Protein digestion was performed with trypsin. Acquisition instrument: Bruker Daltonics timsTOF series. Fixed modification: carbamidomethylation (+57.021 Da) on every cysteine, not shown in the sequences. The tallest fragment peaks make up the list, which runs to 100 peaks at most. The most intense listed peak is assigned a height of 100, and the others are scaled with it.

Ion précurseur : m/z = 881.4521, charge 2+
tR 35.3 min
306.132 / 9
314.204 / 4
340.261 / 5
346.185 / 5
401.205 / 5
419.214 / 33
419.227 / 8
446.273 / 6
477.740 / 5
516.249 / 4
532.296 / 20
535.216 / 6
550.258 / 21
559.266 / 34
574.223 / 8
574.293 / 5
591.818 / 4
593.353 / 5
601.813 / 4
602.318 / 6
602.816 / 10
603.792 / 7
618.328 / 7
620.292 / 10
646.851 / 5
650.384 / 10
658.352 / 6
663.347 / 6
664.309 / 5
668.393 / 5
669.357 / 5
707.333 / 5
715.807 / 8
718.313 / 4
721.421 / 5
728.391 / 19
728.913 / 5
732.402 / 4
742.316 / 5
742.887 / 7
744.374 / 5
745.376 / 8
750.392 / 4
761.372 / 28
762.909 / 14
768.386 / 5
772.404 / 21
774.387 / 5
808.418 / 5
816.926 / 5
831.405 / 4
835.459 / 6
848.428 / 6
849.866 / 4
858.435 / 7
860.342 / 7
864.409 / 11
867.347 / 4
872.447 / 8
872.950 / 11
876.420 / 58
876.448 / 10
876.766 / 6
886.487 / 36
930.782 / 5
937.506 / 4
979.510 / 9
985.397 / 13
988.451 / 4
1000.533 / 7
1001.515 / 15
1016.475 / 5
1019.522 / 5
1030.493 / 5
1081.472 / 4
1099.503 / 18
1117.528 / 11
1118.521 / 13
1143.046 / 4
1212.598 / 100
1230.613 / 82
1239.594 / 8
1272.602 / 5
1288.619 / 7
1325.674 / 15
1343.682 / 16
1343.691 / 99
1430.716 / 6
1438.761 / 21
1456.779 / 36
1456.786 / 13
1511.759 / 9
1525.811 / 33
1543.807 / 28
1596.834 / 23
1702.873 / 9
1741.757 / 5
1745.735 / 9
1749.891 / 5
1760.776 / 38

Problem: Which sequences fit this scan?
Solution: YAGQDKVNPGSIILSAE, probability 99%

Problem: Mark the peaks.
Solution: {"306.13": "y3", "340.26": "int IIL", "401.21": "y4-18", "419.21": "y4", "532.30": "y5", "535.22": "b5", "550.26": "b11-18^2", "559.27": "b11^2", "663.35": "b13-18^2", "744.37": "b7-18", "772.40": "b15^2", "848.43": "a8", "872.45": "parent-18^2", "872.95": "parent-17^2", "876.42": "b8", "886.49": "y9", "1000.53": "y10", "1030.49": "b10", "1099.50": "b11-18", "1117.53": "b11", "1212.60": "b12-18", "1230.61": "b12", "1325.67": "b13-18", "1343.69": "b13", "1438.76": "b14-18", "1456.78": "b14", "1525.81": "b15-18", "1543.81": "b15", "1596.83": "b16-18"}

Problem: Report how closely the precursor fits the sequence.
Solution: The calculated value is m/z 881.4545, and the resulting error is -2.7 ppm.

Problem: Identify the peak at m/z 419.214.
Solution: m/z 419.214 is identified as y4, representing the last 4 residues (LSAE), charge 1+.